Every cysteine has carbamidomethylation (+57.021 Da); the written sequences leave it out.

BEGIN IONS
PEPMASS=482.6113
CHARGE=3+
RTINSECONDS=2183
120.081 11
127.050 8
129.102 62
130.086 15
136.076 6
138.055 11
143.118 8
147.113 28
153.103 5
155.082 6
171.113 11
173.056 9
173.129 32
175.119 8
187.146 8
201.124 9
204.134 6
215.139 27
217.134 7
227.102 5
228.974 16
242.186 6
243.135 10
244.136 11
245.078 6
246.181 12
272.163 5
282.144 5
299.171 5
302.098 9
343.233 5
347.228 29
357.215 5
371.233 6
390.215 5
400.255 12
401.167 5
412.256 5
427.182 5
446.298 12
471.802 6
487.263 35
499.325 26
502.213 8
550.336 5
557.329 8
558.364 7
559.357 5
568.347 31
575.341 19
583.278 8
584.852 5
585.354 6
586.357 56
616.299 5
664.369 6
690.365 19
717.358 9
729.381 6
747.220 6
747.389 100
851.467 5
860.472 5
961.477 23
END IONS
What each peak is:
* 147.113 = y1+ +K
* 246.181 = y2+ +V
* 347.228 = y3+ +T
* 446.298 = y4+ +V
* 575.341 = y5+ +E
* 690.365 = y6+ +D
* 747.389 = y7+ +G
* 860.472 = y8+ +I
* 343.233 = b3+ +KTI
* 400.255 = b4+ +G
* 499.325 = b5+ +V
* 586.357 = b6+ +S
* 129.102 = y1-H2O+
* 130.086 = y1-NH3+
* 215.139 = y4-NH3++
* 557.329 = y5-H2O+
* 729.381 = y7-H2O+
* 568.347 = b6-H2O+
* 558.364 = a6+
* 143.118 = internal IG-CO
* 171.113 = internal IG
* 173.056 = internal GD
* 173.129 = internal SI-CO
* 201.124 = internal SI
* 245.078 = internal DE
* 302.098 = internal GDE
* 357.215 = internal IGVS
* 401.167 = internal GDEV
Match: KTIGVSIGDEVTVK (confident)
Calculated monoisotopic mass: 1444.8137 Da
Bonds covered: 11 of 13

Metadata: Proteolytic enzyme: trypsin. The instrument was Orbitrap Exploris 480, and the fragmentation method was HCD.